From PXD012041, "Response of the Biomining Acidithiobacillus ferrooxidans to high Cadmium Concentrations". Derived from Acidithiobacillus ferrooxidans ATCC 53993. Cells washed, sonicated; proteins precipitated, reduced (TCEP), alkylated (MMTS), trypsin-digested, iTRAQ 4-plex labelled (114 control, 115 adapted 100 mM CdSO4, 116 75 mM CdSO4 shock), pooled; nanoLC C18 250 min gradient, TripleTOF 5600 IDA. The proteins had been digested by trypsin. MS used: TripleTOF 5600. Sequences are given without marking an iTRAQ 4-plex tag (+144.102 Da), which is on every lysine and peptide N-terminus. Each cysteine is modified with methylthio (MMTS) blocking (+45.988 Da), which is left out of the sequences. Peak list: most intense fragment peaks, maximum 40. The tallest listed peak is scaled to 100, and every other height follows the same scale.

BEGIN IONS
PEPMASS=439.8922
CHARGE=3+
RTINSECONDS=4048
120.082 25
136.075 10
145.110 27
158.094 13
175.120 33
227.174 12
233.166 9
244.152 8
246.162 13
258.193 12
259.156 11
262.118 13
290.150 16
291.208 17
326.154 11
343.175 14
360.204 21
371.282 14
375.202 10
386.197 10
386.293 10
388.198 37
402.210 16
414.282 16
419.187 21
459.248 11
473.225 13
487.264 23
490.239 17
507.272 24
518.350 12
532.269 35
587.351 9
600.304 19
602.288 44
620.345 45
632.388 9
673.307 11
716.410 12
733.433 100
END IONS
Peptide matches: {"GGEVDAIIEDR": "99%"}
Modifications: only the fixed ones; Formula: C52[13C]3H92N15[15N]O21; Error: -11.1 ppm; Backbone bonds with an ion: 8 of 10; Species: Acidithiobacillus ferrooxidans; Observed mass: 1316.655 Da; Residues the ladder does not order: G1-G2, A6-I7
Peak identities:
b5 602.29
b3 388.20
y4 532.27
y1 175.12
intact tag 145.11
b4 487.26
y3 419.19
a3 360.20
y2 290.15
y1-NH3 158.09
b2 259.16